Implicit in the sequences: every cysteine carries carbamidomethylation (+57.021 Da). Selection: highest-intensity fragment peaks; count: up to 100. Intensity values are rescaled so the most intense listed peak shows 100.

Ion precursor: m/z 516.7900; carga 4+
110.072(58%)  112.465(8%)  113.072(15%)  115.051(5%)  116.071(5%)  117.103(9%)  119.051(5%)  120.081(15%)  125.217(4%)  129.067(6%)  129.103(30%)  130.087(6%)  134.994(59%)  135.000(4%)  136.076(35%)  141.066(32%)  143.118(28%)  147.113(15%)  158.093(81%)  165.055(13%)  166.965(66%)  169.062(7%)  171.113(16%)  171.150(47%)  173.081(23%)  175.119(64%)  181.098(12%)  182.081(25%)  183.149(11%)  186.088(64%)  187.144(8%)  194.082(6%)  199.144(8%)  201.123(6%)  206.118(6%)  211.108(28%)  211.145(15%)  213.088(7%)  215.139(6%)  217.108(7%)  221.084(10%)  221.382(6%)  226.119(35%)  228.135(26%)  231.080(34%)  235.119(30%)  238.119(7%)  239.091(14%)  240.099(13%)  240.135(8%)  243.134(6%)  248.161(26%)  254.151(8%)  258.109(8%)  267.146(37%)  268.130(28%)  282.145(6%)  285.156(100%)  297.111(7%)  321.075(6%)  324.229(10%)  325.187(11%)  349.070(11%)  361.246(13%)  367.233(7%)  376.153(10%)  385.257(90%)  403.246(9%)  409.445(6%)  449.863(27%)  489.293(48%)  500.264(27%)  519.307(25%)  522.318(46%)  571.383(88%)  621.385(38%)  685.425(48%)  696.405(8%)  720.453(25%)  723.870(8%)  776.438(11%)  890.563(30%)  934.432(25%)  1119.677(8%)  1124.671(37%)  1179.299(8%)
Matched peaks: 175.119 = y(1), 385.257 = y(3), 522.318 = y(4), 621.385 = y(5), 720.453 = y(6), 890.563 = y(8), 1124.671 = y(10), 776.438 = y(14)^2+, 186.088 = b(2), 285.156 = b(3), 169.062 = b(2)-NH3, 267.146 = b(3)-H2O, 268.130 = b(3)-NH3, 158.093 = a(2), 110.072 = imm. H
Candidate: NAVVQ(deam)GLEQPHGLVVHPLR
Assignment confidence: likely, 70%
Close rivals: NAVVQGLEQ(deam)PHGLVVHPLR (long shot, 25%)
Source protein: Prolow-density lipoprotein receptor-related protein 1 (LRP1, Q07954); Neutral mass: 2063.131 Da

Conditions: Taxon: Homo sapiens. Peptides were generated by digestion with trypsin. How were the ions fragmented? By HCD.